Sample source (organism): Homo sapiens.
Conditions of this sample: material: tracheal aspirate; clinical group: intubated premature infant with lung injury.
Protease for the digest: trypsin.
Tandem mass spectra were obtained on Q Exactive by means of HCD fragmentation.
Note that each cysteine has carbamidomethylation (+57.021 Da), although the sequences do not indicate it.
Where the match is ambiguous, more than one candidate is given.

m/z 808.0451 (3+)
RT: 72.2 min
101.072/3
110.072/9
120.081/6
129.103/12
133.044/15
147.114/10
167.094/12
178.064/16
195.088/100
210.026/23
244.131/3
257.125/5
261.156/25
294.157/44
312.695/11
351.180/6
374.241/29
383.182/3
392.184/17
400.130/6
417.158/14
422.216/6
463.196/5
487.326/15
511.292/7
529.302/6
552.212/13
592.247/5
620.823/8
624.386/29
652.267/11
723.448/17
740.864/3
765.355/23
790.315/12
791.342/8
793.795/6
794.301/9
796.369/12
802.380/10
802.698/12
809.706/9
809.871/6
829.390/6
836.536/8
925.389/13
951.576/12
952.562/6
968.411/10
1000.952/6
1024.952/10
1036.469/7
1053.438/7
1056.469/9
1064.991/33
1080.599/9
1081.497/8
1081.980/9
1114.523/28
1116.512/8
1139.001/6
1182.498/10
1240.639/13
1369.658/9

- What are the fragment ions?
  m/z 147.114: y1 +K
m/z 261.156: y2 +N
m/z 374.241: y3 +L
m/z 487.326: y4 +I
m/z 624.386: y5 +H
m/z 312.695: y5++
m/z 723.448: y6 +V
m/z 836.536: y7 +I
m/z 951.576: y8 +D
m/z 1080.599: y9 +E
m/z 1240.639: y10 +C
m/z 620.823: y10++
m/z 1369.658: y11 +E
m/z 829.390: y13++ +CQ
m/z 1000.952: y16++ +DDL
m/z 1036.469: y17++ +A
m/z 1064.991: y18++ +G
m/z 1114.523: y19++ +V
m/z 195.088: b2 +GH
m/z 294.157: b3 +V
m/z 351.180: b4 +G
m/z 422.216: b5 +A
m/z 652.267: b7 +DD
m/z 765.355: b8 +L
m/z 383.182: b8++
m/z 925.389: b9 +C
m/z 463.196: b9++
m/z 1053.438: b10 +Q
m/z 1182.498: b11 +E
m/z 793.795: b14++ +CED
m/z 968.411: b17++ +IVH
m/z 1024.952: b18++ +I
m/z 1081.497: b19++ +L
m/z 129.103: y1-H2O
m/z 244.131: y2-NH3
m/z 740.864: y12-NH3++
m/z 1056.469: y18-NH3++
m/z 167.094: a2
m/z 802.380: precursor-NH3+++
m/z 101.072: imm Q
m/z 110.072: imm H
m/z 133.044: imm C(cam)
m/z 794.301: b14++ M+1

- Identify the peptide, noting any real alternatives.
  GHVGADDLCQECEDIVHILNK
Confidence: secure
Close rivals: none

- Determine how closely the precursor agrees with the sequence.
  Calculated m/z 808.0424 implies an error of +3.4 ppm.

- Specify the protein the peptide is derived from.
  Pulmonary surfactant-associated protein B (SFTPB, P07988), residues 61 to 81.

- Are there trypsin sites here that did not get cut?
  There are none.

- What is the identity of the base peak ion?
  m/z 195.088 represents b2, namely the first 2 residues (GH), charge 1+.